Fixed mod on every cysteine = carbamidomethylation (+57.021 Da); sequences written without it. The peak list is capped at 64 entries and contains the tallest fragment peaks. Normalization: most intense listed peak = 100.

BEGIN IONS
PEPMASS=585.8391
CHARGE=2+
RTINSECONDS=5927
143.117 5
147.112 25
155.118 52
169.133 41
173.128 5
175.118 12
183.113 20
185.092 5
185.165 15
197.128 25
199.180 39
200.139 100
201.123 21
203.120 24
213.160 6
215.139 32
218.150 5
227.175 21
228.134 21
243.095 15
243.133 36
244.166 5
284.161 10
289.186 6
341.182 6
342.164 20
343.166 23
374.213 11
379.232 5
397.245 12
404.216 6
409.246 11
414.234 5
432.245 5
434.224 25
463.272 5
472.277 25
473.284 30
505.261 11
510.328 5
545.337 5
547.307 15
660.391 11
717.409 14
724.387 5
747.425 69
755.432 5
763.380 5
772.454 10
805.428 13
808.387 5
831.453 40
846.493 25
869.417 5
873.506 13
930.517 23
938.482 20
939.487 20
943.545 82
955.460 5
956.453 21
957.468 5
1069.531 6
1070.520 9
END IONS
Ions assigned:
ion	m/z
y_1	147.112
a_2	200.139
b_2	228.134
int. PVS	284.161
y_7^2	374.213
int. LPVS	397.245
y_4	434.224
y_9-18^2	463.272
y_9^2	472.277
int. PVSLI	510.328
y_5	547.307
y_6	660.391
y_7	747.425
y_8	846.493
y_9	943.545
Peptide call: NLPVSLISAEK
Confidence: secure, 98%
Other contenders: none
Mods: none
Formula: C52H91N13O17
Monoisotopic mass: 1169.6656 Da
Protein: Uncharacterized protein (B9G79_02280, A0A1Z3N4R4)
Location: 186-196
Neutral mass: 1169.664 Da
Order not shown by the fragments: N1-L2, S8-E10

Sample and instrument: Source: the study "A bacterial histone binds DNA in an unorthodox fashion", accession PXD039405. Sample details: organism: Bdellovibrio bacteriovorus; material: cells; extract: whole cell extract; method: Q Exactive, HCD, 120 min gradient. enzyme=trypsin. Precursor fragmentation: HCD.